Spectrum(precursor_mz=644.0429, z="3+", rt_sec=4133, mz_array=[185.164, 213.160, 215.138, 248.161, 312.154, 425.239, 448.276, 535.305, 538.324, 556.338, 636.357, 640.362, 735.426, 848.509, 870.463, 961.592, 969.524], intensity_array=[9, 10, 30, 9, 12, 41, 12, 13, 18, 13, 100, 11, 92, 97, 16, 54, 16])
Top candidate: ELSLIAQDVIIVTSSLTK
Reliability: 99%
Alternatives: none in contention
Chemical formula: C86H152N20O29; Theoretical neutral mass: 1929.1034 Da; Precursor mass error: +1.8 ppm; Bond coverage: 9 of 17; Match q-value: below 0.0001; From protein: Coatomer subunit gamma (NEZAVI_LOCUS12748, A0A9P0HLX3); Location: 92-109; Protein's organism: Nezara viridula; Precursor neutral mass: 1929.107 Da
Assignments: int VI-CO 185.164 | int VI 213.160 | a(2) 215.138 | y(2) 248.161 | b(3)-H2O 312.154 | b(4)-H2O 425.239 | y(4) 448.276 | y(5) 535.305 | b(5)-H2O 538.324 | b(5) 556.338 | y(6) 636.357 | y(7) 735.426 | y(8) 848.509 | b(8) 870.463 | y(9) 961.592 | b(9) 969.524

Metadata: In terms of species, the sample is from Nezara viridula. The peptides come from proteins digested with trypsin. Acquisition was done on Q Exactive Plus.